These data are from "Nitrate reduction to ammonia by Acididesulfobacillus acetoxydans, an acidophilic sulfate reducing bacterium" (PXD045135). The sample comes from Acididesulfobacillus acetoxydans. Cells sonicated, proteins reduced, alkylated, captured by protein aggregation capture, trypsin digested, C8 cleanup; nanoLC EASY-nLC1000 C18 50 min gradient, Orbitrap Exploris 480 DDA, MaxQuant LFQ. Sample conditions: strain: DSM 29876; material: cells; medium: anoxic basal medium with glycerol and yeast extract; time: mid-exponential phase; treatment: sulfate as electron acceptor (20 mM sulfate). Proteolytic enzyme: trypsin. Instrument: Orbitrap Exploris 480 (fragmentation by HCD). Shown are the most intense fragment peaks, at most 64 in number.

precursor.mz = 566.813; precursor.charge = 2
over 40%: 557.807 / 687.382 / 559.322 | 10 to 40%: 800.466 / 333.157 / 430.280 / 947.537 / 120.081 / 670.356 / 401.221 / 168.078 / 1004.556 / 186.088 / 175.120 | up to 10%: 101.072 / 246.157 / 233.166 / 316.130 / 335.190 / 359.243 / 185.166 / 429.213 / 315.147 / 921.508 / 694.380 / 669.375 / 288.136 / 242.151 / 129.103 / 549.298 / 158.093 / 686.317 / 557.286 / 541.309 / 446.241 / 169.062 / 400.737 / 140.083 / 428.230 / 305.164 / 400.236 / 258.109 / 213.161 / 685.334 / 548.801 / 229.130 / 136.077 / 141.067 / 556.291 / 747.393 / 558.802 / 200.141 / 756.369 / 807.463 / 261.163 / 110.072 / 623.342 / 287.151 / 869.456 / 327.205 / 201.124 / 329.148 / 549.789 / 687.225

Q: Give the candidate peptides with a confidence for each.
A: QGFIQEALAR
Confidence: confident

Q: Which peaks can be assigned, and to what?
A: precursor-18^2 = 557.807, y6 = 687.382, y5 = 559.322, y7 = 800.466, b3 = 333.157, y4 = 430.280, y8 = 947.537, imm. F = 120.081, y6-17 = 670.356, b2-18 = 168.078, y9 = 1004.556, b2 = 186.088, y1 = 175.120, a1 = 101.072, y2 = 246.157, int. FI-28 = 233.166, b3-17 = 316.130, y6-18^2 = 335.190, y3 = 359.243, b4-17 = 429.213, b3-18 = 315.147, y6-18 = 669.375, int. IQ = 242.151, a2 = 158.093, b6-17 = 686.317, y5-18 = 541.309, b4 = 446.241, b2-17 = 169.062, y7^2 = 400.737, b4-18 = 428.230, a3 = 305.164, int. QE = 258.109, b6-18 = 685.334, y2-17 = 229.130, b5-18 = 556.291, b7-18 = 756.369, int. FI = 261.163, b8-18 = 869.456, int. QEA = 329.148
Further peaks fit a co-eluting peptide: LVNIAIEAYK, charge 2, m/z 567.34; its peaks: b2 = 213.161, b3 = 327.205, y5 = 623.342, y6 = 694.380, y7 = 807.463, y8 = 921.508